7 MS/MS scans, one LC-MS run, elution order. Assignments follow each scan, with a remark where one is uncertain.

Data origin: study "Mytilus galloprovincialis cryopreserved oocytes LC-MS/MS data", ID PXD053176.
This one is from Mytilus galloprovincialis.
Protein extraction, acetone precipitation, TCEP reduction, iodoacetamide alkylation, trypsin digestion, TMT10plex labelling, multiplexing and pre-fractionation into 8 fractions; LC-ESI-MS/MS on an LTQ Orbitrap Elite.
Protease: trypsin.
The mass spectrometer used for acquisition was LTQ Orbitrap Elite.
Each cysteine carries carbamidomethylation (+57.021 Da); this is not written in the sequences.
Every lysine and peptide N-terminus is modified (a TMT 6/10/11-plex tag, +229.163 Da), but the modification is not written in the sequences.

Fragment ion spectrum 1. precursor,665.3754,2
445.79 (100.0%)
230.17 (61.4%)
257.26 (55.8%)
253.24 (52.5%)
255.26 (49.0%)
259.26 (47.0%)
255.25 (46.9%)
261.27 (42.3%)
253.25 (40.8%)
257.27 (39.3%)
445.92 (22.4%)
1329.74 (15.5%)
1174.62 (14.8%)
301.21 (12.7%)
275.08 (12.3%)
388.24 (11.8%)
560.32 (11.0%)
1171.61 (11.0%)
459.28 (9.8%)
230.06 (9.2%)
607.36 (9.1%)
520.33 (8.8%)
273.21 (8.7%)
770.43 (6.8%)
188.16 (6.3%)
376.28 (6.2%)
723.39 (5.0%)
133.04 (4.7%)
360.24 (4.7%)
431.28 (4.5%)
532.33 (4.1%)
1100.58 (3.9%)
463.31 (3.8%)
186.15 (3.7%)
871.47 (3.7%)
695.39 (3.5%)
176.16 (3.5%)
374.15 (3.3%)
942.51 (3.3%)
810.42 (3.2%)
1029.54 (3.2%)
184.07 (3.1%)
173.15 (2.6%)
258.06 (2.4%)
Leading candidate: ASATYSGSK
Conf.: probable, 90%
Lower-ranked matches: n/a
Formula: C52[13C]8H98N12[15N]2O19; Mass error: +1.6 ppm; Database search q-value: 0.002; Order not shown by the fragments: none
What each peak is:
230.17: whole tag
273.21: a1
301.21: b1
360.24: a2
376.28: y1
388.24: b2
431.28: a3
459.28: b3
463.31: y2
520.33: y3
532.33: a4
560.32: b4
607.36: y4
695.39: a5
723.39: b5
770.43: y5
810.42: b6
871.47: y6
942.51: y7
1029.54: y8
1329.74: precursor

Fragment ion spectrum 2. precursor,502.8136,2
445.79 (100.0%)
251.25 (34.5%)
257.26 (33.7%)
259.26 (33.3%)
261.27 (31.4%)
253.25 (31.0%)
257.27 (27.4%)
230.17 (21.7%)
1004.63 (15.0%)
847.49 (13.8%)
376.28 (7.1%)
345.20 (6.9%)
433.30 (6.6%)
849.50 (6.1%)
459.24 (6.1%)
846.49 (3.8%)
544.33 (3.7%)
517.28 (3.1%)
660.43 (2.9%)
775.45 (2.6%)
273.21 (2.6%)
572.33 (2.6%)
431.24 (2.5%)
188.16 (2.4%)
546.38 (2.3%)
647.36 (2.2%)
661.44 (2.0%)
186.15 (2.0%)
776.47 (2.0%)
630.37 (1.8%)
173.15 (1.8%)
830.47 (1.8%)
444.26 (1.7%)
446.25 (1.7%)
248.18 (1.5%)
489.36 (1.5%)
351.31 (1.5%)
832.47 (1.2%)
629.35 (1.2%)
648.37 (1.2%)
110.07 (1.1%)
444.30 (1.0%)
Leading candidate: none found

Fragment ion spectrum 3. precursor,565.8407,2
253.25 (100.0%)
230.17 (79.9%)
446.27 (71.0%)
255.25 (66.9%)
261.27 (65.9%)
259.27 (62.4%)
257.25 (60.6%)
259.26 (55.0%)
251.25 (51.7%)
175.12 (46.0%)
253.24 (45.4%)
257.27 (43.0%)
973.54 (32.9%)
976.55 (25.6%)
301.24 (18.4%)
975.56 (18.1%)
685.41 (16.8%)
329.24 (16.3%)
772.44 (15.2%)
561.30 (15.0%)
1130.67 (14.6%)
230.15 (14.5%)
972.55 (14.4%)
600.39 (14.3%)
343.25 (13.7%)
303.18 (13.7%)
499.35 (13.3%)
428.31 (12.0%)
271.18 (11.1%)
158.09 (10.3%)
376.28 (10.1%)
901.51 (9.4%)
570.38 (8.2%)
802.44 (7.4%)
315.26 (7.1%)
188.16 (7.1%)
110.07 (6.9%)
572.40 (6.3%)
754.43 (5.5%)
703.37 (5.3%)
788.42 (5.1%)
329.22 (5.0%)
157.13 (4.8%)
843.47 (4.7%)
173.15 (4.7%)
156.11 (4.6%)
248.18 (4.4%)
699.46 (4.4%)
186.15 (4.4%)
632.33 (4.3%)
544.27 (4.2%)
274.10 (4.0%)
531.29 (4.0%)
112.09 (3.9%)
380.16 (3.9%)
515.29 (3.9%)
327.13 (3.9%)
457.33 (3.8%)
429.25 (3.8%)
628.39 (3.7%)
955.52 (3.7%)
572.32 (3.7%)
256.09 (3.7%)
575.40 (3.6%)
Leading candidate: VVAAN(deam)SALR
Conf.: confident, 99%
Lower-ranked matches: n/a
Formula: C46[13C]4H88N13[15N]O15; Mass error: +0.9 ppm; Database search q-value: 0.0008; Order not shown by the fragments: none
What each peak is:
112.09: immonium R-NH3
158.09: y1-NH3
175.12: y1
230.17: whole tag
256.09: internal AN(deam)S-H2O
271.18: y2-NH3
274.10: internal AN(deam)S
301.24: a1
329.24: b1
428.31: b2
429.25: y4-NH3
446.27: y4
499.35: b3
544.27: y5-NH3
561.30: y5
570.38: b4
632.33: y6
685.41: b5
703.37: y7
754.43: b6-H2O
772.44: b6
802.44: y8
843.47: b7
1130.67: precursor

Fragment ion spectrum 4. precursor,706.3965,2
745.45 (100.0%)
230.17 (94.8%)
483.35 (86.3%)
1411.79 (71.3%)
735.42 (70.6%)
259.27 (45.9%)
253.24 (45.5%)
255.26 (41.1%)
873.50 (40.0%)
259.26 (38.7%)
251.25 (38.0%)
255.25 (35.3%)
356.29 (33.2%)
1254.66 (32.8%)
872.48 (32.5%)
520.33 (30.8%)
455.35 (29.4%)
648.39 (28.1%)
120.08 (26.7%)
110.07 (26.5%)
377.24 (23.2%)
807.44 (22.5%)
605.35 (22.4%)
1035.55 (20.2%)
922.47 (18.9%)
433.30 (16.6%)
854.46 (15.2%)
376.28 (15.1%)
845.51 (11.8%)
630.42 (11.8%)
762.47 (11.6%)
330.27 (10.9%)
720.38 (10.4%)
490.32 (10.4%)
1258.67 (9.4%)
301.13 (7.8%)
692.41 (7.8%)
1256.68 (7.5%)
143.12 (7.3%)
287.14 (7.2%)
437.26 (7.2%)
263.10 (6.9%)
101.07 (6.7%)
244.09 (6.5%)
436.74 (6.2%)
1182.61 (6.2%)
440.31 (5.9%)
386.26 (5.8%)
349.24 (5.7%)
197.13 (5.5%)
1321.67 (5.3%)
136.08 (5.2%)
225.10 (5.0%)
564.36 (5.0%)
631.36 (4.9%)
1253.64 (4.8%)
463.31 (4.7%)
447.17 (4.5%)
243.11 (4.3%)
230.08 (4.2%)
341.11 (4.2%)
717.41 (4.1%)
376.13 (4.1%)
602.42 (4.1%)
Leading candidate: FIN(deam)DQTSK
Conf.: probable, 90%
Lower-ranked matches: n/a
Formula: C57[13C]8H104N12[15N]2O20; Mass error: +1.7 ppm; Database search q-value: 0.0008; Protein match: Citrate transport protein (MGAL_10B017470, A0A8B6GQ82); Order not shown by the fragments: none
What each peak is:
101.07: immonium Q
120.08: immonium F
230.17: whole tag
349.24: a1
376.28: y1
377.24: b1
463.31: y2
490.32: b2
564.36: y3
605.35: b3
692.41: y4
720.38: b4
807.44: y5
922.47: y6
1035.55: y7
1411.79: precursor

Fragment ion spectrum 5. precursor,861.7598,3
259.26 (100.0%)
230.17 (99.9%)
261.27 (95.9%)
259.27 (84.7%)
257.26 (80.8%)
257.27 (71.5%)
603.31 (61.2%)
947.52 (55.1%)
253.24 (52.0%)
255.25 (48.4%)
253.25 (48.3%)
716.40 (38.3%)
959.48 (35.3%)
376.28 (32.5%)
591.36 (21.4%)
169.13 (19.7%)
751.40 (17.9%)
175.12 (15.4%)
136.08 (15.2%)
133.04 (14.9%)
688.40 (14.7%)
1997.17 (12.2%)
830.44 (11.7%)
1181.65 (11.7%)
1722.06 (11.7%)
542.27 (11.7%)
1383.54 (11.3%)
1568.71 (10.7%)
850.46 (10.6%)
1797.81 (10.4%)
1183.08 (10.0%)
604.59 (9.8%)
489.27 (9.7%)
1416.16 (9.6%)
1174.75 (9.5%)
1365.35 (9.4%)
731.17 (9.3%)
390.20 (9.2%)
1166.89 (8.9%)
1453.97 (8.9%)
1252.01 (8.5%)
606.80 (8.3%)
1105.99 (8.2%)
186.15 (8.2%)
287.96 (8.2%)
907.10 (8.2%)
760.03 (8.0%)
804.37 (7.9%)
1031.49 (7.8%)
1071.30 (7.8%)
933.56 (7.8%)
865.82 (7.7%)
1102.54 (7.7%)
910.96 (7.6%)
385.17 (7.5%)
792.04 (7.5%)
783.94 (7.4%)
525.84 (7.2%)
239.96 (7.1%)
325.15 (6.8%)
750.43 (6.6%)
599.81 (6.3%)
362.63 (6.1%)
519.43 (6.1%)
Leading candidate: CVNINECTESSIPVCSQK
Conf.: confident, 99%
Lower-ranked matches: n/a
Formula: C100[13C]8H181N27[15N]2O37S3; Mass error: +1.2 ppm; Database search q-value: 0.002; Order not shown by the fragments: C7-I12, S16-Q17
What each peak is:
133.04: immonium C(cam)
230.17: whole tag
376.28: y1
390.20: b1
489.27: b2
591.36: y3
603.31: b3
688.40: a4
716.40: b4
751.40: y4
804.37: y12-NH3^2+
830.44: b5
850.46: y5
947.52: y6
959.48: b6

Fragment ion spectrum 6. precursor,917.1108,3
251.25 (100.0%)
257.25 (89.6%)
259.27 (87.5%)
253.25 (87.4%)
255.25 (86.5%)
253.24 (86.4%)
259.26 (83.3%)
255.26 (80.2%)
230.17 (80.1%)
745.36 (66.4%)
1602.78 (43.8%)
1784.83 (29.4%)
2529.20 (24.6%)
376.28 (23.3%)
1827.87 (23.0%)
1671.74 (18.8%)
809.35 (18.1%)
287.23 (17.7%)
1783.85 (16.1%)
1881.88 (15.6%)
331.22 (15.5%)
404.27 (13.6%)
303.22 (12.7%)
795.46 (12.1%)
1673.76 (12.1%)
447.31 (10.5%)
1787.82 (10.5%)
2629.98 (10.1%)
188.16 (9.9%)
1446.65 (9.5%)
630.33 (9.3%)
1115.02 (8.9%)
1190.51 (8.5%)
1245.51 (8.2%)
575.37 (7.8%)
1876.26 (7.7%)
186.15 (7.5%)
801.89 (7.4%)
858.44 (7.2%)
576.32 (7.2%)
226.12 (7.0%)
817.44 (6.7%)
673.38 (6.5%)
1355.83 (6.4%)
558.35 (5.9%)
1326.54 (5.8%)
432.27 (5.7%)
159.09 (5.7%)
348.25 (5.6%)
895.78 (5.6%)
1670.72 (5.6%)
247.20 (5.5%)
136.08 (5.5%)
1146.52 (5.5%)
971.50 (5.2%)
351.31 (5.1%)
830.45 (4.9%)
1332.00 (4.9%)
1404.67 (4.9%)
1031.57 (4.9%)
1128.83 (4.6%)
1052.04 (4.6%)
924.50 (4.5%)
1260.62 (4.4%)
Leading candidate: TTM(ox)DDLPQPTGSWQEGYQAK, carrying a sodium ion in place of a proton (+21.982 Da) at an undetermined site
Conf.: probable, 90%
Lower-ranked matches: n/a
Protein match: Deltamethrin resistance protein prag01 domain-containing protein (MGAL_10B012472, A0A8B6CSF1)
What each peak is:
136.08: immonium Y
159.09: immonium W
230.17: whole tag
303.22: a1
331.22: b1
376.28: y1
404.27: a2
432.27: b2
447.31: y2
558.35: y3-NH3
575.37: y3
630.33: b4-CH4SO
745.36: b5-CH4SO
795.46: y5
801.89: y12^2+
809.35: b5
858.44: b6-CH4SO
895.78: precursor-CH4SO^3+
1260.62: y8
1404.67: y10
1602.78: y12
1827.87: y14

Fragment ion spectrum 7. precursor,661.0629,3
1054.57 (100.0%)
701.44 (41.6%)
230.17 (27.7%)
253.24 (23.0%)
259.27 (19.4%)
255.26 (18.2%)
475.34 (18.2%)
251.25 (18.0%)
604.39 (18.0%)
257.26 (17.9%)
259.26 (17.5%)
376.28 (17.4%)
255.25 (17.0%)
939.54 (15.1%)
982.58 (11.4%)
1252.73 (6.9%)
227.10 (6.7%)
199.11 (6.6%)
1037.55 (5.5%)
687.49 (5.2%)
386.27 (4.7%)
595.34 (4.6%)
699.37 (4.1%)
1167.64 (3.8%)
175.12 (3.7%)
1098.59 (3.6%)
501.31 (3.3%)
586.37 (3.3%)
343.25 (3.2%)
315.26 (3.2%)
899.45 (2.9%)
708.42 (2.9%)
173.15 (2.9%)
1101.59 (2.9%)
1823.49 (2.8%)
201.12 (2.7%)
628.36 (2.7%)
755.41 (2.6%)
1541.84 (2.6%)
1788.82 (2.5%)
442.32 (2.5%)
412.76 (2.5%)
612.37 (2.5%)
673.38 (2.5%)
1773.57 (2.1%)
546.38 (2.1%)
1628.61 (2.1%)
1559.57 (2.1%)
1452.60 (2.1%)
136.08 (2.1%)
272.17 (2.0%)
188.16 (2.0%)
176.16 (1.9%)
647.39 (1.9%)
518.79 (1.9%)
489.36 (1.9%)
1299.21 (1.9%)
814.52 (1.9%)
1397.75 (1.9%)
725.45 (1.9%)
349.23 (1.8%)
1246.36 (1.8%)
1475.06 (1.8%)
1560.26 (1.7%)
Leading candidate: RPEIVDDILPEVK
Conf.: confident, 99%
Lower-ranked matches: n/a
Formula: C84[13C]8H155N19[15N]2O26; Mass error: +0.4 ppm; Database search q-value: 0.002; Order not shown by the fragments: P2-E3
What each peak is:
199.11: internal PE-CO
227.10: internal PE
230.17: whole tag
376.28: y1
386.27: b1
412.76: b5^2+
475.34: y2
518.79: b7-H2O^2+
586.37: y3-H2O
595.34: b3-NH3
604.39: y3
612.37: b3
701.44: y4
708.42: b4-NH3
725.45: b4
814.52: y5
939.54: b6
1037.55: b7-NH3
1054.57: b7